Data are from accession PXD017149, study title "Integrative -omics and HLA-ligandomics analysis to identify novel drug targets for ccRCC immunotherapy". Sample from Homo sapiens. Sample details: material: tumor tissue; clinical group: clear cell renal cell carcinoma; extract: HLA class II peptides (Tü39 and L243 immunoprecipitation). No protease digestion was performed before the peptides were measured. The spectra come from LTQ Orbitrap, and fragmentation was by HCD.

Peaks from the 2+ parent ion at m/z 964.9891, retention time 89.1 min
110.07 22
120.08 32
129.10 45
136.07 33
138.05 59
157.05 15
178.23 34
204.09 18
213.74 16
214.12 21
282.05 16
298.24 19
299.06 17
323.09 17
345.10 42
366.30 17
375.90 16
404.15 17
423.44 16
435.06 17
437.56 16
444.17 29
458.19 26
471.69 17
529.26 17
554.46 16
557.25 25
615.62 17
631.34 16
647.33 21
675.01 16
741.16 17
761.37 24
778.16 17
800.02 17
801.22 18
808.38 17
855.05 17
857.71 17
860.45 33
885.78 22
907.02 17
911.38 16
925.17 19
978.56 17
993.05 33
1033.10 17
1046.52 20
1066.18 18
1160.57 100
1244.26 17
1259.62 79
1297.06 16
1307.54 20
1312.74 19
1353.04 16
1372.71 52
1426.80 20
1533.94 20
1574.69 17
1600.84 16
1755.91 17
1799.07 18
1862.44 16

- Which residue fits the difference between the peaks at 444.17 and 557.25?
  The step is 113.08; leucine or isoleucine (L/I) has residue mass 113.08 and matches it.

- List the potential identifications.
  VNDDIIVNWVNETLRE
Assignment confidence: secure, 99%

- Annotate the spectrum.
  214.12 → b2
345.10 → internal-NDD
444.17 → b4
458.19 → internal-NDDI
529.26 → a5
557.25 → b5
647.33 → y5
761.37 → y6
860.45 → y7
1046.52 → y8
1160.57 → y9
1259.62 → y10
1372.71 → y11
1600.84 → y13